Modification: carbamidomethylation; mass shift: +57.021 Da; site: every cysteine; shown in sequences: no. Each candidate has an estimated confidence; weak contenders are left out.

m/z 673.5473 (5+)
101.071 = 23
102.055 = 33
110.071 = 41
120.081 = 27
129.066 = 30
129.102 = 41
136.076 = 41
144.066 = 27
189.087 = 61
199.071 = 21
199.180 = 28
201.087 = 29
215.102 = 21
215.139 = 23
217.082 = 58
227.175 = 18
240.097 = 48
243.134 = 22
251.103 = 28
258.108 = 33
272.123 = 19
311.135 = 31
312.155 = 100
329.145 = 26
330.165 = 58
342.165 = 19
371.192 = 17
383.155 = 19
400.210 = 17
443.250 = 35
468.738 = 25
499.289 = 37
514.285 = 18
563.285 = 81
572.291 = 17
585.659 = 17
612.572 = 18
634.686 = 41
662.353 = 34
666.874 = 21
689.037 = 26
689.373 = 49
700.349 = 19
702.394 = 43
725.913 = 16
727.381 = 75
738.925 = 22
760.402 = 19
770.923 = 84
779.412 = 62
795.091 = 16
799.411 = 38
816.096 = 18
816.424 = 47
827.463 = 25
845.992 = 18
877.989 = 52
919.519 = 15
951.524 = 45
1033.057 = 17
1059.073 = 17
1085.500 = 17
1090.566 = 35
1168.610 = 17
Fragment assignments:
m/z 101.071: imm Q
m/z 102.055: imm E
m/z 110.071: imm H
m/z 120.081: imm F
m/z 129.066: int. AG
m/z 129.102: y1-H2O
m/z 136.076: imm Y
m/z 189.087: a2
m/z 199.071: b2-H2O
m/z 199.180: int. LI-CO
m/z 201.087: int. AE
m/z 215.102: int. VD
m/z 215.139: int. TL
m/z 217.082: b2
m/z 227.175: int. LI
m/z 240.097: int. EQ-H2O
m/z 243.134: int. IE
m/z 258.108: int. EQ
m/z 272.123: int. GVD
m/z 311.135: int. EQA-H2O
m/z 312.155: b3-H2O
m/z 329.145: int. EQA
m/z 330.165: b3
m/z 371.192: int. IEQ
m/z 400.210: y7(2+)
m/z 443.250: b4
m/z 468.738: y8(2+)
m/z 499.289: y5-CH4SO
m/z 514.285: y14(3+)
m/z 563.285: y5
m/z 572.291: b5
m/z 585.659: y16(3+)
m/z 634.686: y17(3+)
m/z 662.353: y6
m/z 666.874: y12(2+)
m/z 689.037: y18(3+)
m/z 689.373: y18(3+)+i
m/z 700.349: b6
m/z 702.394: y13(2+)
m/z 727.381: y19(3+)
m/z 738.925: y14-CH4SO(2+)
m/z 760.402: y20(3+)
m/z 770.923: y14(2+)
m/z 779.412: y21(3+)
m/z 799.411: y7
m/z 827.463: y15(2+)
m/z 845.992: y16-CH4SO(2+)
m/z 877.989: y16(2+)
m/z 919.519: y17-CH4SO(2+)
m/z 951.524: y17(2+)
m/z 1033.057: y18(2+)
m/z 1085.500: b10
m/z 1090.566: y19(2+)
m/z 1168.610: y21(2+)
Leading candidate: DTLIEQAEQGVDYFTIHAGLLLHHVPM[+15.9949]TAK
Match probability: 99%
Other contenders: n/a
PTMs: oxidation on M27
Elemental formula: C151H235N39O46S
Calculated monoisotopic mass: 3362.6969 Da
Precursor mass error: +1.0 ppm
Explained intensity: 89%
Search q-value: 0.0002

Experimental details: Proteolytic enzyme: trypsin.